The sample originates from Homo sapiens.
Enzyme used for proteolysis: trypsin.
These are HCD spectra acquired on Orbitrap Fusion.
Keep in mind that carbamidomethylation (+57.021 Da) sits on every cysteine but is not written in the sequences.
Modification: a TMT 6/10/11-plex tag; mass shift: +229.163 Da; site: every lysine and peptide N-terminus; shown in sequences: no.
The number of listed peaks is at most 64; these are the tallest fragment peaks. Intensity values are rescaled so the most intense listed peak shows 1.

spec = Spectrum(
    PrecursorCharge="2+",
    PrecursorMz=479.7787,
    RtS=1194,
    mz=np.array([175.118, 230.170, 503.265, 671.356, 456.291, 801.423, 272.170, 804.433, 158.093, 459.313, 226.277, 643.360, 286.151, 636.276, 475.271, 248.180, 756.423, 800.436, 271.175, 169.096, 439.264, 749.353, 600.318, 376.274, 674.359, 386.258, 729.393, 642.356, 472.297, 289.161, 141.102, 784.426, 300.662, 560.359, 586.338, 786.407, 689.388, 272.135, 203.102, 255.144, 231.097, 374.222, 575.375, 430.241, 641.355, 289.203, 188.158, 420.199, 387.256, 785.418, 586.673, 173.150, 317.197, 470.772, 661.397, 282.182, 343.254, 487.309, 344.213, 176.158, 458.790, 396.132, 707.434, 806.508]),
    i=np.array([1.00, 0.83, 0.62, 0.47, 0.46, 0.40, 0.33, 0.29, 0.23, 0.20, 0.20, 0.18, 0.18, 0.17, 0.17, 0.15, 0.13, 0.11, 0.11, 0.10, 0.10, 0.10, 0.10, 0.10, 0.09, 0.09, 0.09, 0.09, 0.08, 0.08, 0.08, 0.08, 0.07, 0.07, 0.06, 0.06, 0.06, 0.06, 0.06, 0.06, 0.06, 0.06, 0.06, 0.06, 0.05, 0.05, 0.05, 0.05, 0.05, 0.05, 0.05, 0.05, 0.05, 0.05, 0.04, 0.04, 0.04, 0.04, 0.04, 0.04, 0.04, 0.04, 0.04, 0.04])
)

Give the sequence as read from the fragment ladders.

Precursor m/z 479.7787, charge 2+, neutral mass 957.543 Da.

y series | from C-terminus | start H2O + H+ (19.018):
y1 175.118: +156.100 = R
y? 456.291: +281.173 = an unresolved gap
y? 642.356: +186.065 = possibly W, or A + D, or E + G
MH+ exceeds the last y ion by 316.19, corresponding to S with the terminal +229.16

b series from the N-terminal end, starting value H+ (1.007):
b1 317.197: +316.190 = S with the terminal +229.16
b2 374.222: +57.025 = G
b3 503.265: +129.043 = E
b4 600.318: +97.053 = P
b5 671.356: +71.038 = A
Mass difference, last b ion to MH+ minus H2O: 269.18 = possibly L/I + R

Joining the ladders at b 671.356 and y 175.118: 113.08 = L/I

Peptide matched to the spectrum: SGEPALR, computed mass 957.545 Da. These steps cannot tell L from I.

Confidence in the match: fairly high
Peak identities:
* 175.118 = y1
* 230.170 = whole tag
* 503.265 = b3
* 671.356 = b5
* 456.291 = y4
* 158.093 = y1-NH3
* 643.360 = a5
* 475.271 = a3
* 271.175 = y2-NH3
* 169.096 = PA internal
* 439.264 = y4-NH3
* 600.318 = b4
* 642.356 = y6
* 141.102 = PA-CO internal
* 374.222 = b2
* 289.203 = a1
* 317.197 = b1
* 470.772 = precursor-H2O++
* 282.182 = PAL internal